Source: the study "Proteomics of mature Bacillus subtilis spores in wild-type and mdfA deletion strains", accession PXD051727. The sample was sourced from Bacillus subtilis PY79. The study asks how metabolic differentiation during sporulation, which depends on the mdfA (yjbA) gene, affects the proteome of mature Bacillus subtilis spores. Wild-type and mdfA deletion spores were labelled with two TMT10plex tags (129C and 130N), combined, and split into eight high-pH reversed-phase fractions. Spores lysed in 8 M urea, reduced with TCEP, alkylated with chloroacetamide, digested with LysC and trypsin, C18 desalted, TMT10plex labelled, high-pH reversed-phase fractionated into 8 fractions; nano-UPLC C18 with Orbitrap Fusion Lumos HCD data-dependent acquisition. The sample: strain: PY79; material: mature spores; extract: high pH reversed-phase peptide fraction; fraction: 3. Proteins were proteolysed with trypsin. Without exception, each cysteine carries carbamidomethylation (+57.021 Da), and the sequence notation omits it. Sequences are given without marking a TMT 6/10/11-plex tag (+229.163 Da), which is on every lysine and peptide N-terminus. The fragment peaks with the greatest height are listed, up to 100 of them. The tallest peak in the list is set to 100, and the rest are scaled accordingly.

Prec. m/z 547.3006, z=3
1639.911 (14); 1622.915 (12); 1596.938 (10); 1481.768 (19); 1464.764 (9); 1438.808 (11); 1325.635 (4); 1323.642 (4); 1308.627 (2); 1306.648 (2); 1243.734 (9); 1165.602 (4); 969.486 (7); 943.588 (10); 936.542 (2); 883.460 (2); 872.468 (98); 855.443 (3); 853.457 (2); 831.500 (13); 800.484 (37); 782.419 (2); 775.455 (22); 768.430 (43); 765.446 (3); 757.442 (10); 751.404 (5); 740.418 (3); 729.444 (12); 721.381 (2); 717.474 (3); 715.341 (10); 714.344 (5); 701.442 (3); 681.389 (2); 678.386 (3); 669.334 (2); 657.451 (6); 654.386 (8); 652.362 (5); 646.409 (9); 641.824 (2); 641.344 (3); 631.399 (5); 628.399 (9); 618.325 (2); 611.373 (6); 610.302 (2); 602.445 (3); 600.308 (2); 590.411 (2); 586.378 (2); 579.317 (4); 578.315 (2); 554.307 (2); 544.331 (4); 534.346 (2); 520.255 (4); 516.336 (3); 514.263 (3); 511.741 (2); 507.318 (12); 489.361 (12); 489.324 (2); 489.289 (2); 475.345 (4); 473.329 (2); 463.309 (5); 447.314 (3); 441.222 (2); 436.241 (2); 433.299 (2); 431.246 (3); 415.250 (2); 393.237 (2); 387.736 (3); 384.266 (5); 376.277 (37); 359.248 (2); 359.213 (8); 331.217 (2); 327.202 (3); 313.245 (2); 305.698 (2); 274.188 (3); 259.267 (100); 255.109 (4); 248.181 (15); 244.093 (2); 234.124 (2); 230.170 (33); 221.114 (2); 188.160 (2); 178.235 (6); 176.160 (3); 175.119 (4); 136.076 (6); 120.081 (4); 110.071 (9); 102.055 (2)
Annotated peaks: y1 +K = 376.277; y2 +M = 507.318; y3 +F = 654.386; y4 +N = 768.430; y5 +N[Deamidated] = 883.460; y8^2 +LRE = 641.344; b1 +E = 359.213; b3 +LR = 628.399; b4 +E = 757.442; b5 +N[Deamidated] = 872.468; y1-NH3 = 359.248; y4-NH3 = 751.404; b3-NH3 = 611.373; b3-H2O^2 = 305.698; b4-NH3 = 740.418; b5-NH3 = 855.443; b6-NH3 = 969.486; a1 = 331.217; a4 = 729.444; LREN[Deamidated] internal = 514.263; imm. E = 102.055; imm. F = 120.081; cleaved tag = 230.170
Assignment: ELREN[Deamidated]NFMK
Certainty: very strong, 99%
Mods: deamidation on N5
Chemical formula: C66[13C]8H120N16[15N]2O21S
Calculated mass: 1638.8805 Da
Mass error: -0.3 ppm
Explained intensity: 39%
Bonds covered: 7 of 8
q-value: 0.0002
Source protein: Large ribosomal subunit protein uL14 (rplN, P12875)
Precursor neutral mass: 1638.880 Da